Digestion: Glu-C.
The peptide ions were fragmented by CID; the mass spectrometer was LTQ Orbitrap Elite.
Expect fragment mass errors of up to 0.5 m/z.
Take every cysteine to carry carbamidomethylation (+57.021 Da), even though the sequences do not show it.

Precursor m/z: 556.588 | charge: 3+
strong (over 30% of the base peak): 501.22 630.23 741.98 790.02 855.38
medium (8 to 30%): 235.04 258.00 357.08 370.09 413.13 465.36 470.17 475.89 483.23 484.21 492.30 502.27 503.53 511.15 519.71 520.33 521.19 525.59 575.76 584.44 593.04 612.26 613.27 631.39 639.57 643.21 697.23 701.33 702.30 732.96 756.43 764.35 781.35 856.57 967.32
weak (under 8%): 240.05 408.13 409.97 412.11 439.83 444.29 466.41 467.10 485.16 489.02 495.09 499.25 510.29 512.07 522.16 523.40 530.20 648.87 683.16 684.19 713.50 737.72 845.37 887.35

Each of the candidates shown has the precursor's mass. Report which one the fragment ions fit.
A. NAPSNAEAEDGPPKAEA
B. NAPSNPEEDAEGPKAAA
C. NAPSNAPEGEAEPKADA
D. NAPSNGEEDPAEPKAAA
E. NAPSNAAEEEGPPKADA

C, i.e. NAPSNAPEGEAEPKADA.

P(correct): 0.98
Annotation: 370.09 -> b4, 444.29 -> y9++, 467.10 -> b5-NH3, 483.23 -> y5-H2O, 484.21 -> b5 or b10++, 501.22 -> y5, 502.27 -> y5 M+1, 519.71 -> b11++, 593.04 -> y12++, 612.26 -> y6-H2O, 613.27 -> y6-NH3, 630.23 -> y6, 631.39 -> y6 M+1, 701.33 -> y7, 702.30 -> y7 M+1, 741.98 -> y15++, 781.35 -> b8, 790.02 -> b16++, 887.35 -> y9, 967.32 -> b10